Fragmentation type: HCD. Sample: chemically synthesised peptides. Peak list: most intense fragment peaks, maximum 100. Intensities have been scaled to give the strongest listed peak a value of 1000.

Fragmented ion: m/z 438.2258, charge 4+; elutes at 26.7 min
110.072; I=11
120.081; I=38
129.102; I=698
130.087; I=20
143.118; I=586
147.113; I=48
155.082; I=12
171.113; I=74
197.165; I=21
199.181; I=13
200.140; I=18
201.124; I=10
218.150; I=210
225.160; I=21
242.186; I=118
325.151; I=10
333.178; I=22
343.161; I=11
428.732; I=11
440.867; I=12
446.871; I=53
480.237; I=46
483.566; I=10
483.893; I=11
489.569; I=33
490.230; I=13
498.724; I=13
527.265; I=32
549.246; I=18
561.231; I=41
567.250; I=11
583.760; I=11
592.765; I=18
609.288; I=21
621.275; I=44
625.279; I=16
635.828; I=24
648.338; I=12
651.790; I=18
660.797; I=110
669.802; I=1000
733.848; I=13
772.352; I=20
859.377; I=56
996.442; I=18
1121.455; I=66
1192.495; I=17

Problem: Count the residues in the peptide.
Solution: Number of residues: 16.

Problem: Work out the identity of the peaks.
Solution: y12^2+ at 669.802 | y1-H2O at 129.102 | a2 at 143.118 | y2 at 218.150 | internal LK at 242.186 | y12-H2O^2+ at 660.797 | b2 at 171.113 | y7 at 859.377 | y12^3+ at 446.871 | y1 at 147.113 | y11^2+ at 621.275 | imm F at 120.081 | y13^3+ at 489.569 | y14^3+ at 527.265 | b12^2+ at 635.828 | y3 at 333.178 | y5 at 609.288 | y1-NH3 at 130.087 | y6 at 772.352 | y8 at 996.442 | y10^2+ at 592.765 | y2-H2O at 200.140 | y9^2+ at 549.246 | y8^2+ at 498.724 | y13^2+ at 733.848 | internal PG at 155.082 | internal PGSTHS at 567.250 | imm H at 110.072 | internal PGST at 343.161 | y10-H2O^2+ at 583.760 | y2-NH3 at 201.124

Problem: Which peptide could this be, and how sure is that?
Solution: GILKPGSTHSYEFDAK
Confidence: near certain